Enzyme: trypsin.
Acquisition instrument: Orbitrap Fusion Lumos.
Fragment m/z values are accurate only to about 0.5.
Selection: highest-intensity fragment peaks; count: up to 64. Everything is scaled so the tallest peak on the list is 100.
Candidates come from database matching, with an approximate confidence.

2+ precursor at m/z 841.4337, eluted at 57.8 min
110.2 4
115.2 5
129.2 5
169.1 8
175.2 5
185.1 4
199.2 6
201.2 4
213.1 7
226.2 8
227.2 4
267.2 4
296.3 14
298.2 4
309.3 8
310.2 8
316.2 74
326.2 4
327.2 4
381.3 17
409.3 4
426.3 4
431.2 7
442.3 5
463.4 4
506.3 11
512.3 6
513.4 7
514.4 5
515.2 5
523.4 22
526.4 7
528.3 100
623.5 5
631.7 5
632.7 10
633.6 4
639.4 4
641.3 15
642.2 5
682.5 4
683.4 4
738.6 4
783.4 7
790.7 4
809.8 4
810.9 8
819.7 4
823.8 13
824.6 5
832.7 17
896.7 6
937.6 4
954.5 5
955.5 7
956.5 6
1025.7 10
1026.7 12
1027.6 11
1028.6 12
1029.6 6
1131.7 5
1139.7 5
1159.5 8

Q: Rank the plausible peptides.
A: {"[+42.0106]-RNETNELFIPPGPR": 0.90}

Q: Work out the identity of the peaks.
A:
ion	m/z
y1	175.2
b1	199.2
b2-NH3	296.3
y4-NH3	409.3
y4	426.3
b3	442.3
y5-NH3	506.3
y9++	513.4
y5	523.4
b4-NH3	526.4
b5-H2O	639.4
y7	783.4
precursor-H2O++	832.7
y8	896.7
y9	1025.7
b8-H2O	1028.6
a9	1131.7
y10	1139.7
b9	1159.5

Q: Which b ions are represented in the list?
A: b1, b3 and b9.